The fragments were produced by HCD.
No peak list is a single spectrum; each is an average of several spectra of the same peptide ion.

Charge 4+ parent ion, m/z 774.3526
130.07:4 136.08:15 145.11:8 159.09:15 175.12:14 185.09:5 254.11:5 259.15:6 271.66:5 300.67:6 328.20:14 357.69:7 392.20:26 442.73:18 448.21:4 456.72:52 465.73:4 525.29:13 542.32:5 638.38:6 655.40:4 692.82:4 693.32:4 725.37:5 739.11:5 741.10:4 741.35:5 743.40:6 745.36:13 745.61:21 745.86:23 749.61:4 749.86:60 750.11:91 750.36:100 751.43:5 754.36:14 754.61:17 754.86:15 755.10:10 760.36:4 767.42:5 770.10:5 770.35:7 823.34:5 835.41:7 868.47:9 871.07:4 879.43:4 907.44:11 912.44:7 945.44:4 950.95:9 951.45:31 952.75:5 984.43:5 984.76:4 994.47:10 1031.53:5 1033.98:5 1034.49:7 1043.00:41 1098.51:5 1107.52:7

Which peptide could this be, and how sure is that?
- [iTRAQ4plex]-NQGRNS[Phospho]EPSSGSGYWNTYTELPNRR, firm

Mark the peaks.
136.08 [imm. Y], 145.11 [intact tag], 159.09 [imm. W], 175.12 [y1], 185.09 [int PS], 259.15 [b1], 271.66 [y4^2], 300.67 [b4^2], 328.20 [y5^2], 357.69 [b5^2], 392.20 [b6-H3PO4^2], 456.72 [b7-H3PO4^2], 525.29 [y4-NH3], 542.32 [y4], 638.38 [y5-NH3], 655.40 [y5], 692.82 [b13-H3PO4^2], 693.32 [b13-H3PO4^2+i], 725.37 [y11^2], 749.86 [precursor-H3PO4^4], 750.11 [precursor-H3PO4^4+i], 750.36 [precursor-H3PO4^4+2i], 767.42 [y6-NH3], 770.10 [precursor-NH3^4], 770.35 [precursor-NH3^4+i], 823.34 [b14^2], 835.41 [y13^2], 868.47 [y7-NH3], 907.44 [y15^2], 912.44 [b7-H3PO4], 950.95 [y16^2], 994.47 [y17^2], 1031.53 [y8-NH3], 1033.98 [y18-H2O^2], 1034.49 [y18-NH3^2], 1043.00 [y18^2], 1098.51 [y19-H2O^2], 1107.52 [y19^2]

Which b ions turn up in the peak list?
b1, b4, b5 and b14.